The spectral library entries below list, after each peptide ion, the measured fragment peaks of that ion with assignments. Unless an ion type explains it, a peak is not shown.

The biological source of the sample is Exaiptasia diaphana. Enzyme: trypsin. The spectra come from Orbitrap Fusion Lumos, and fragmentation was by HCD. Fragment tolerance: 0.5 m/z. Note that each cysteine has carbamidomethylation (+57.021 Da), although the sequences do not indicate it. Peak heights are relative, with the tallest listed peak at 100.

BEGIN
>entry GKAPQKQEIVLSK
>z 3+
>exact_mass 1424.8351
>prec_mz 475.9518
944.6 -> 13 [y8]
688.5 -> 14 [y6]
621.1 -> 26 [y11^2]
585.6 -> 48 [y10^2]
540.4 -> 11 [b10^2]
446.4 -> 17 [y4]
347.4 -> 14 [y3]
257.2 -> 11 [b3]
239.1 -> 12 [b3-18]
234.2 -> 21 [y2]
186.1 -> 31 [b2]
147.1 -> 23 [y1]
129.1 -> 100 [y1-18 or b3^2]
END
Estimated confidence: 0.99

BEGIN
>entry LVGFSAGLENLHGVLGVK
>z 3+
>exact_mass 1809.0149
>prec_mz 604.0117
1235.8 -> 17 [y12]
1066.7 -> 17 [y10 M+1]
1065.7 -> 24 [y10]
936.6 -> 20 [y9]
822.5 -> 19 [y8]
799.7 -> 66 [y16^2]
771.4 -> 19 [y15^2]
710.5 -> 16 [y7 M+1]
709.5 -> 33 [y7]
697.7 -> 41 [y14^2]
618.7 -> 31 [y12^2]
572.4 -> 31 [y6]
416.4 -> 16 [y4]
270.3 -> 20 [b3]
229.2 -> 15 [y2-17]
213.3 -> 36 [b2]
185.2 -> 100 [a2]
147.3 -> 27 [y1]
120.3 -> 51 [immonium F]
END
Estimated confidence: 0.99

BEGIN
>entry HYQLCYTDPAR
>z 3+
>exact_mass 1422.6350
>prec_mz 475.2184
723.4 -> 15 [y6 M+1]
722.4 -> 29 [y6]
702.4 -> 22 [b5]
559.4 -> 33 [y5]
542.3 -> 36 [b4]
514.4 -> 16 [a4]
458.3 -> 36 [y4]
430.3 -> 14 [b3 M+1]
429.3 -> 40 [b3]
411.3 -> 33 [b3-18]
343.3 -> 100 [y3]
301.2 -> 22 [b2]
175.2 -> 99 [y1]
136.1 -> 69 [immonium Y]
END
Estimated confidence: 0.99